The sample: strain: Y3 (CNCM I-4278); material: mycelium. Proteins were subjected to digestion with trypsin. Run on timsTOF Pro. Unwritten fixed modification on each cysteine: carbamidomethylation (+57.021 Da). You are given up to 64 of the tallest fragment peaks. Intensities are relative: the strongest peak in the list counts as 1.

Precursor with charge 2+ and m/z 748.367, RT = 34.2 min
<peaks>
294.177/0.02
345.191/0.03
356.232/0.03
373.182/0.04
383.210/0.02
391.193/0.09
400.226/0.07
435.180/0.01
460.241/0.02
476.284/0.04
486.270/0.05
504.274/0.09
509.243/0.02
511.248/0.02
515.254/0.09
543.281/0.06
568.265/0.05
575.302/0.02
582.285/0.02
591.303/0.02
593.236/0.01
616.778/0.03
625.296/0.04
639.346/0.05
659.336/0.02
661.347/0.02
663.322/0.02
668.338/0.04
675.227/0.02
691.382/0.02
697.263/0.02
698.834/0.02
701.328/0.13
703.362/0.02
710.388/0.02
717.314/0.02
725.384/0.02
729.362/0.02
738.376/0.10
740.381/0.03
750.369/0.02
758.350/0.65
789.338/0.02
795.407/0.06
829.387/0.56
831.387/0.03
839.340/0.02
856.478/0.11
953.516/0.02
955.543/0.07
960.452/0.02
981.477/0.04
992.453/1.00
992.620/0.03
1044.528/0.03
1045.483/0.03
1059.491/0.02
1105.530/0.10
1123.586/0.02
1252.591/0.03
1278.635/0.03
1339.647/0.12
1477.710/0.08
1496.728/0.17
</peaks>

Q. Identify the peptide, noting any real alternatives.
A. GVSFIYAGWDPQR
P(correct): 0.99

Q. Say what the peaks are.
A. {"373.18": "b4-H2O", "391.19": "b4", "400.23": "y3", "476.28": "a5", "486.27": "b5-H2O", "504.27": "b5", "511.25": "SFIY internal", "515.25": "y4", "701.33": "y5", "738.38": "b7", "758.35": "y6", "795.41": "b8", "829.39": "y7", "981.48": "b9", "992.45": "y8", "1105.53": "y9", "1252.59": "y10", "1339.65": "y11"}

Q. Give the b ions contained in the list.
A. b4, b5, b7, b8 and b9.

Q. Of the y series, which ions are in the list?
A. y3, y4, y5, y6, y7, y8, y9, y10 and y11.

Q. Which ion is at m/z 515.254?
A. That peak, m/z 515.254, is y4: the last 4 residues (DPQR), charge 1+.